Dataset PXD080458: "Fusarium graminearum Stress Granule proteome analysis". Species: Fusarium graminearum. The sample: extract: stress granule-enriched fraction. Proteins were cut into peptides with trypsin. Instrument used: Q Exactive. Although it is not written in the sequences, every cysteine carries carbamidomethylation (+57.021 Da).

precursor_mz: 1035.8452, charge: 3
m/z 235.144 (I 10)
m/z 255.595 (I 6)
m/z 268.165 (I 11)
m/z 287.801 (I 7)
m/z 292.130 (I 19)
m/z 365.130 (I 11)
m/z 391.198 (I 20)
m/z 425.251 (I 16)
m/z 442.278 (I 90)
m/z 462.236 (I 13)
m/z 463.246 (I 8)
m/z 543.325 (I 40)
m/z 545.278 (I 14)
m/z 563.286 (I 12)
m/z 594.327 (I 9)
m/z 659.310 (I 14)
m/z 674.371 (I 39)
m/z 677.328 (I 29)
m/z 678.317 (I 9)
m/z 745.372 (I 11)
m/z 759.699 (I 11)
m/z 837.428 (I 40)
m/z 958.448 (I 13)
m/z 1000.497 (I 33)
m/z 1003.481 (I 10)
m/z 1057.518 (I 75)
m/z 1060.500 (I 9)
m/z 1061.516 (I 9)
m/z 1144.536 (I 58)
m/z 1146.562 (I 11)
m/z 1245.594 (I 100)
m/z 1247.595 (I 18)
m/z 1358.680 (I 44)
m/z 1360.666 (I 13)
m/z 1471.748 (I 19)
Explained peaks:
mz,ion
442.278,y4+
543.325,y5+
674.371,y6+
837.428,y7+
1000.497,y8+
1057.518,y9+
1144.536,y10+
1245.594,y11+
1358.680,y12+
1471.748,y13+
391.198,b3+
462.236,b4+
563.286,b5+
677.328,b6+
1003.481,b9+
1060.500,b10+
425.251,y4-NH3+
545.278,b5-H2O+
659.310,b6-H2O+
235.144,a2+
268.165,GPL internal
292.130,YQ internal
365.130,CGF internal
594.327,PTQGPL internal
Best hit: VYQATNPTQGPLCGFLLTSGYYMTPGLR
Reliability: very high
Elemental formula: C140H213N35O41S2
Theoretical neutral mass: 3104.5100 Da
Error: +1.2 ppm
Backbone bonds with an ion: 16 of 27
Protein: tRNA-splicing endonuclease subunit Sen34 (FUG_LOCUS72756, A0A4U9EH08)
Residues: 181-208
Taxon: Gibberella zeae